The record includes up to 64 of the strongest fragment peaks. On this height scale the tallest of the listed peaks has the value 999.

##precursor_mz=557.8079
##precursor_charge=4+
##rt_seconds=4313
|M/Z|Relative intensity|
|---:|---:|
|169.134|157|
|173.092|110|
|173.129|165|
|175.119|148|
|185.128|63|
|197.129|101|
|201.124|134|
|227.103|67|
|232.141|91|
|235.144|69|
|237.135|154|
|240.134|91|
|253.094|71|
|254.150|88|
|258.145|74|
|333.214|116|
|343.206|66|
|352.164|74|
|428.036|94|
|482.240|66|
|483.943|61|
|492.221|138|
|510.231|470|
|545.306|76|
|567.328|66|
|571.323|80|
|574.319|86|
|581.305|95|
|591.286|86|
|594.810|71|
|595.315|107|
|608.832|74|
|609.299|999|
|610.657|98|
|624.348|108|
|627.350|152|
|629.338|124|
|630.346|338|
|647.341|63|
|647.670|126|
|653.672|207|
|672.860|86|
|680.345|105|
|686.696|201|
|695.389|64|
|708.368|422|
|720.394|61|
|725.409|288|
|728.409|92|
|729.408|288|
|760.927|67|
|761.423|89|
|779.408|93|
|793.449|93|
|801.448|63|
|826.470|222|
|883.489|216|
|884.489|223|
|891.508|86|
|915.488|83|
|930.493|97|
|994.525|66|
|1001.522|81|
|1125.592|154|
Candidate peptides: {"VHDSAVVAPVKNQGPVAPESVK": "near certain"}
Molecular formula: C98H162N28O31 | Calculated monoisotopic mass: 2227.1961 Da | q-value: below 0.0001 | Neutral mass: 2227.202 Da
Assigned peaks: 169.134 [internal-PV-CO]; 197.129 [internal-PV]; 227.103 [internal-PE]; 237.135 [b2]; 240.134 [internal-SAV-H2O]; 253.094 [internal-HD]; 254.150 [internal-GPV]; 258.145 [internal-SAV]; 333.214 [y3]; 352.164 [b3]; 482.240 [a5]; 483.943 [y14³⁺]; 492.221 [b5-H2O]; 510.231 [b5]; 567.328 [internal-PVKNQ]; 581.305 [a6]; 591.286 [b6-H2O]; 609.299 [b6]; 624.348 [internal-PVKNQG]; 627.350 [y12²⁺]; 630.346 [y6]; 708.368 [b7]; 725.409 [y14²⁺]; 729.408 [y7]; 760.927 [y15²⁺]; 761.423 [y15²⁺+i]; 779.408 [b8]; 801.448 [y16-H2O²⁺]; 826.470 [y8]; 883.489 [y9]; 884.489 [y9+i]; 994.525 [y10-NH3]; 1125.592 [y11]

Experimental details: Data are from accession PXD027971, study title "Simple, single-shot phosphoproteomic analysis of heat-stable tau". Species listed for the study: Macaca mulatta and Rattus norvegicus. Sample details: material: dorsolateral prefrontal cortex; time: 25.3 years of age; age group: aged; extract: heat-stable fraction, total lysate (unenriched). Protein cleavage by trypsin. For these measurements the instrument was Q Exactive.